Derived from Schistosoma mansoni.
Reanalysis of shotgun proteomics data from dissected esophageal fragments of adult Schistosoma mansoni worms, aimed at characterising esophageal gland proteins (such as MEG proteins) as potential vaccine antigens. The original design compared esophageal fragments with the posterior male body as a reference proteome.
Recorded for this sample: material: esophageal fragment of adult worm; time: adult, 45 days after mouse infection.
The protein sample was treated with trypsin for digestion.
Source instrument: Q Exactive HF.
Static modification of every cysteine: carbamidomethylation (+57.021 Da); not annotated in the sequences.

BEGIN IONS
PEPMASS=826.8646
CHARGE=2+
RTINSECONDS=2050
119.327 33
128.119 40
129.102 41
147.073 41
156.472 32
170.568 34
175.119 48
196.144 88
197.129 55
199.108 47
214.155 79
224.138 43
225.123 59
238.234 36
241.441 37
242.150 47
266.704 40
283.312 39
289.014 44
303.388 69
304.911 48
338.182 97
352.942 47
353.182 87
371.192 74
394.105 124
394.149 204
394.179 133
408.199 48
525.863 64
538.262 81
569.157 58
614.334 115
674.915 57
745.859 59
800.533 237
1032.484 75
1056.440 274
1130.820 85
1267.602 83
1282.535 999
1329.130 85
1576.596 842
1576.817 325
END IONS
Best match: QLEPECETQAEYR - 99%
Mods: only the fixed ones
Formula: C68H105N19O27S
Precursor mass error: -0.1 ppm
Share of listed intensity explained: 36%
Bonds covered: 6 of 12
Source protein: WD repeat-containing protein 47 (A0A3Q0KSQ9)
Observed mass: 1651.715 Da
Ion assignments: 175.119 (y1 +R); 338.182 (y2 +Y); 538.262 (y4 +AE); 1056.440 (y8); 1282.535 (y10 +PE); 242.150 (b2 +QL); 371.192 (b3 +E); 224.138 (b2-H2O); 225.123 (b2-NH3); 353.182 (b3-H2O); 214.155 (a2)